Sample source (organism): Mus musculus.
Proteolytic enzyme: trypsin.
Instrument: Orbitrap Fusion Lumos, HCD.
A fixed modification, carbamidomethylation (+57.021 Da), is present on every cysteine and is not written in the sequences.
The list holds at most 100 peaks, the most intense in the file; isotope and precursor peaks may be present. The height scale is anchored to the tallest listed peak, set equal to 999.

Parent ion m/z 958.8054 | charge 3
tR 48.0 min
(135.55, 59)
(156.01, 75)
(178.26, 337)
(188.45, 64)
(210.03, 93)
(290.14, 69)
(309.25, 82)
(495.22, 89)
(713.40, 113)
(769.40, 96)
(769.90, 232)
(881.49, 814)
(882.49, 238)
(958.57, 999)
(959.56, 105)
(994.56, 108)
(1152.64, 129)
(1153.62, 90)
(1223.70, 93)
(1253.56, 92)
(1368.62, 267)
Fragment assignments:
y7 713.40
y9 881.49
y9+i 882.49
y10 994.56
y12 1152.64
y13 1223.70
b14 1368.62
Candidate peptides:
1. NSPSPKPMGTAQGDPGEAGTLPAPEAAGIR (0.60)
2. another sequence or form (0.40)
Neutral mass: 2873.394 Da